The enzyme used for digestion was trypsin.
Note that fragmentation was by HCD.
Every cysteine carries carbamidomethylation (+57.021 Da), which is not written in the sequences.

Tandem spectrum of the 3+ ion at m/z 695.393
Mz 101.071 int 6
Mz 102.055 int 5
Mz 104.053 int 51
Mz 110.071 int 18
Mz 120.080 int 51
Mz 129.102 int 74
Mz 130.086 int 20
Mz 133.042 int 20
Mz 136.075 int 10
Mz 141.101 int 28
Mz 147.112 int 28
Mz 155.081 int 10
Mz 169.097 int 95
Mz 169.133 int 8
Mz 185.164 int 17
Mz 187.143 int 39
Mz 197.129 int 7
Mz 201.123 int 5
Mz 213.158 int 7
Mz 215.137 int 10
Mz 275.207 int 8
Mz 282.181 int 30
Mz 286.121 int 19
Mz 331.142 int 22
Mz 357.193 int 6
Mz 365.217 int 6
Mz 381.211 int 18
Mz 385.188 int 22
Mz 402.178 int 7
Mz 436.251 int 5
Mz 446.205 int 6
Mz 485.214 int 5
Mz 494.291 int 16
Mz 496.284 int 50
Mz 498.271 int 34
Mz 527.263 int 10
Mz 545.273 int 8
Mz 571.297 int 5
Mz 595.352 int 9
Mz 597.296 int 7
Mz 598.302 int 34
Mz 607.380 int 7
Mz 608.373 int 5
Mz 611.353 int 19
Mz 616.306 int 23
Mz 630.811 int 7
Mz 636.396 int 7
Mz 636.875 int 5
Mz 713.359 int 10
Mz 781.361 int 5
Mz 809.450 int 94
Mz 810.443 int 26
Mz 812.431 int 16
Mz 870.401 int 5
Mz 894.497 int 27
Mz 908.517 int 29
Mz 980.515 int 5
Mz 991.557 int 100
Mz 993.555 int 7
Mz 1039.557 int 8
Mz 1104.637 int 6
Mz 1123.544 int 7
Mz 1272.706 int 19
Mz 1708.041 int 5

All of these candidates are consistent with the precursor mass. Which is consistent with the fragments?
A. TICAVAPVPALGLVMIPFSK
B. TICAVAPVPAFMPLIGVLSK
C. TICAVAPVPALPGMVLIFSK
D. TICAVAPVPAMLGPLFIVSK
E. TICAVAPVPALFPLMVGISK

TICAVAPVPALPGMVLIFSK, listed as C. Matched b and y ion counts: 13 for A, 10 for B, 16 for C, 10 for D and 12 for E.

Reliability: confident, 99%
Peak labels:
ion	m/z
y1 +K	147.112
y3 +FS	381.211
y4 +I	494.291
y5 +L	607.380
y8 +GMV	894.497
y9 +P	991.557
y9^2	496.284
y10 +L	1104.637
y12 +PA	1272.706
y12^2	636.875
b2 +TI	215.137
b4 +CA	446.205
b5 +V	545.273
b6 +A	616.306
b7 +P	713.359
b8 +V	812.431
b10 +PA	980.515
y1-H2O	129.102
y1-NH3	130.086
b2-H2O	197.129
b5-H2O	527.263
b6-H2O	598.302
a2	187.143
AP-CO internal	141.101
PG internal	155.081
AP internal	169.097
VL-CO internal	185.164
VL internal	213.158
PAL internal	282.181
PGM internal	286.121
CAV internal	331.142
APVP internal	365.217
PGMV internal	385.188
CAVA internal	402.178
PALPG internal	436.251
PGMVL internal	498.271
PGMVLI internal	611.353
M immonium	104.053
F immonium	120.080
C(cam) immonium	133.042